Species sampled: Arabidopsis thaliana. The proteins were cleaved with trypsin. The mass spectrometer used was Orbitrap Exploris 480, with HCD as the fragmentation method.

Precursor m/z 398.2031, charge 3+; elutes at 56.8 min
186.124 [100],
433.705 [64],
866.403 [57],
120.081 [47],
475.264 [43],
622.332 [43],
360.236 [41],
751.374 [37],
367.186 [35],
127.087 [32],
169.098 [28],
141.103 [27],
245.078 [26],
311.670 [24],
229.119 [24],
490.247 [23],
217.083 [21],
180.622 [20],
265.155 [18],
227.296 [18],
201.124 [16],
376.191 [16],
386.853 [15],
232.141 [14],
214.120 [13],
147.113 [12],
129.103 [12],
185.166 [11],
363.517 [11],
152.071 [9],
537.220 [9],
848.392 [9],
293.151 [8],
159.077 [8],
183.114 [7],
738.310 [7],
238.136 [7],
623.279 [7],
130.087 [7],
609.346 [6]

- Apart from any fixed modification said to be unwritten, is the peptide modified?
  None.

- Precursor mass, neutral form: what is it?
  From (m/z − 1.00728) × 3 we get 1191.587 Da.

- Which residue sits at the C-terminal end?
  It is lysine (K).

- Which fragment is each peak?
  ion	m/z
y1 +K	147.113
y3 +GR	360.236
y3(2+)	180.622
y4 +D	475.264
y4(2+)	238.136
y5 +F	622.332
y5(2+)	311.670
y6 +E	751.374
y6(2+)	376.191
y7 +D	866.403
y7(2+)	433.705
y8(2+) +I	490.247
b2 +NV	214.120
y1-H2O	129.103
y1-NH3	130.087
y6-H2O(2+)	367.186
y7-H2O	848.392
a2	186.124
int(ID-CO)	201.124
int(DE-CO)	217.083
int(ID)	229.119
int(DE)	245.078
Imm-F	120.081

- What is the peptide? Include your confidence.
  NVIDEFDGRK - 0.99